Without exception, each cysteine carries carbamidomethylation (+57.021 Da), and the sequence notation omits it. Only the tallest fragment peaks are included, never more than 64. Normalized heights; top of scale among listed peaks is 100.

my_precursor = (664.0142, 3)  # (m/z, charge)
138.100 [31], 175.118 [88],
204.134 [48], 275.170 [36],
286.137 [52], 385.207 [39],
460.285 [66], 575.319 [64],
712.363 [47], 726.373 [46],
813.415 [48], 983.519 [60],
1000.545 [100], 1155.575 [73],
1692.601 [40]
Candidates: {"IKEVEHVGDGITHDIATR": "probable"}
PTMs: none
Theoretical neutral mass: 1989.0280 Da
Mass error: -3.6 ppm
Intensity explained: 52%
Protein: Phosphate transport regulator (NITMOv2_0712, A0A0K2G864)
Observed mass: 1989.021 Da
Order taken from the database: I1-V7, G8-D9, G10-I11, H13-D14, I15-T17
Annotated peaks:
138.100 [31] ?, 175.118 [88] y1,
204.134 [48] ?, 275.170 [36] ?,
286.137 [52] int DGI, 385.207 [39] ?,
460.285 [66] y4, 575.319 [64] ?,
712.363 [47] y6, 726.373 [46] ?,
813.415 [48] y7, 983.519 [60] y9,
1000.545 [100] ?, 1155.575 [73] y11,
1692.601 [40] ?

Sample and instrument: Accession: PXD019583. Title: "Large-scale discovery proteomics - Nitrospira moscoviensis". The sample was sourced from Nitrospira moscoviensis. Deep discovery proteomics of the nitrite-oxidizing bacterium Nitrospira moscoviensis grown on nitrite in a membrane bioreactor, to confirm expression of a genome-scale metabolic model. A soluble/whole-cell protein digest was split into 8 high pH reversed-phase fractions, and a membrane protein fraction was digested with five protease schemes; each was injected in duplicate. Digested with trypsin. Which instrument? Q Exactive.